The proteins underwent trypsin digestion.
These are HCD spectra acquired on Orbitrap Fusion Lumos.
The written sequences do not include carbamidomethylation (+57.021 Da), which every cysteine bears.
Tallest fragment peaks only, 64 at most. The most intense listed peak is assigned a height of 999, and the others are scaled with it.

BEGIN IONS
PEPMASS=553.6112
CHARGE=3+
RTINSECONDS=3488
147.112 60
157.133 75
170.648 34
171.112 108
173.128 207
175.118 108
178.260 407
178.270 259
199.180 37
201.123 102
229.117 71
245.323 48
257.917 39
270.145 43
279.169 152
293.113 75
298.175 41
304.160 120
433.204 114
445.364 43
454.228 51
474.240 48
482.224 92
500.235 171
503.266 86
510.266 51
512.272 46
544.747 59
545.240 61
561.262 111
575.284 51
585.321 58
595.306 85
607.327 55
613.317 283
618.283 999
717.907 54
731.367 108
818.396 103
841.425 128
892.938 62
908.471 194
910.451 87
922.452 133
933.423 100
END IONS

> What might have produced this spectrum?
TPDSVIIDSLGQEER, probability 0.99

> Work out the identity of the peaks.
171.11 a(2) | 173.13 SL-CO internal | 175.12 y(1) | 201.12 SL internal | 229.12 ID internal | 304.16 y(2) | 433.20 y(3) | 482.22 b(5)-H2O | 500.24 b(5) | 512.27 PDSVI internal | 561.26 y(4) | 585.32 a(6) | 595.31 b(6)-H2O | 613.32 b(6) | 618.28 y(5) | 731.37 y(6) | 818.40 y(7) | 841.43 b(8) | 910.45 b(9)-H2O | 933.42 y(8)

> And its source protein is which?
Phospholipid-transporting ATPase (ATP8A1, A0A2I3MPM1, Papio anubis), residues 616 to 630.